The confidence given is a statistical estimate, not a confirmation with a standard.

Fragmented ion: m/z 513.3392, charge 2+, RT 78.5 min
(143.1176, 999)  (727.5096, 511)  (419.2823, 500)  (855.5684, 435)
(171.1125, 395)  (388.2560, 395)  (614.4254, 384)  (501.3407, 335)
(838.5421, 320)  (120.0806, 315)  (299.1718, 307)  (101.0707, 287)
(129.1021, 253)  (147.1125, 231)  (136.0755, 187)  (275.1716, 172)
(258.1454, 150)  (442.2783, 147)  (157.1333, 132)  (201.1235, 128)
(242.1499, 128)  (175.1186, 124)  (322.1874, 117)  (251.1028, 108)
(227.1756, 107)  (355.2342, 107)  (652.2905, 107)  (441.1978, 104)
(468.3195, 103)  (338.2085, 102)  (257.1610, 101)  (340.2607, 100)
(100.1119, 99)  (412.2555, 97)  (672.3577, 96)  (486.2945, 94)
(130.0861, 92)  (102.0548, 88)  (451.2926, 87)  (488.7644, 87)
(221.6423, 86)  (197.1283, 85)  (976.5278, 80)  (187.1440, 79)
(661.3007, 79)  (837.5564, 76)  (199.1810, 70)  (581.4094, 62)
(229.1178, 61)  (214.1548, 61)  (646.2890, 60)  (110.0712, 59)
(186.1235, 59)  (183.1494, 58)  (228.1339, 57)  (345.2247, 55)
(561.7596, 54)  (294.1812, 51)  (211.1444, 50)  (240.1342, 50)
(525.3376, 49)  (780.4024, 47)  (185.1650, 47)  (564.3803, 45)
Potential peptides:
- AVQLLLLQK | 0.99
PTMs: none | Chemical formula: C48H88N12O12 | Calculated monoisotopic mass: 1024.6645 Da | Matched intensity: 62% | Bonds covered: 7 of 8 | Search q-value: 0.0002 | Taxon: Mus musculus
Fragment matches: immonium Q = 101.0707, y1-H2O = 129.1021, y1-NH3 = 130.0861, a2 = 143.1176, y1 = 147.1125, b2 = 171.1125, int LL-CO = 199.1810, int QL-CO = 214.1548, int LL = 227.1756, int VQ = 228.1339, int QL = 242.1499, y2-H2O = 257.1610, y2-NH3 = 258.1454, y2 = 275.1716, b3 = 299.1718, int LLL = 340.2607, int QLL = 355.2342, y3 = 388.2560, b4 = 412.2555, int QLLL = 468.3195, y4 = 501.3407, b5 = 525.3376, y5 = 614.4254, y6 = 727.5096, y7-NH3 = 838.5421, y7 = 855.5684

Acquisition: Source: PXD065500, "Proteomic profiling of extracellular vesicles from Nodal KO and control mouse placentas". Biological source: Mus musculus. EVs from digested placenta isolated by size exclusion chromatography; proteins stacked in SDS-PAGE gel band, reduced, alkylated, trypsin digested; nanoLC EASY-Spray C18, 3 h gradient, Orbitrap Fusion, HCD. The enzyme used for digestion was trypsin. Spectra were acquired on Orbitrap Fusion.